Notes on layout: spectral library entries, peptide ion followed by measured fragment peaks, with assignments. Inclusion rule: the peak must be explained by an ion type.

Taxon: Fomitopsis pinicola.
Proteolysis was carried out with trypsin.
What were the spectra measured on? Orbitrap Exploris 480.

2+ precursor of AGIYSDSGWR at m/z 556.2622
129.0662 7 b2
136.0757 50 imm Y
175.1194 18 y1
214.1559 4 a3
223.1070 4 int(YS-CO)
242.1500 16 b3
251.1040 7 int(YS)
418.2201 5 y3
505.2531 36 y4
620.2774 20 y5
707.3096 67 y6
852.3729 6 y7-H2O
870.3735 100 y7
1040.4849 7 y9
Reliability: 99%

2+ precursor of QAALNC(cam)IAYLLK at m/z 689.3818
129.1025 58 y1-H2O
130.0860 32 y1-NH3
136.0754 91 imm Y
147.1127 90 y1
172.1089 53 a2
182.0928 37 b2-H2O
183.0764 19 b2-NH3
199.1804 81 int(LL-CO)
200.1029 71 b2
227.1751 33 int(LL)
254.1136 28 b3-NH3
260.1966 54 y2
271.1403 44 b3
373.2825 21 y3
459.2047 23 int(ALNC(cam))
536.3461 44 y4
607.3847 51 y5
641.2749 32 b6-NH3
680.3773 43 prec-H2O++
720.4639 34 y6
754.3532 18 b7-NH3
824.4108 41 b8-H2O
880.4996 55 y7
977.5104 19 y8-NH3
987.4719 38 b9-H2O
994.5316 100 y8
1107.6093 19 y9
1178.6613 31 y10
1179.6664 31 y10 M+1
Reliability: 99%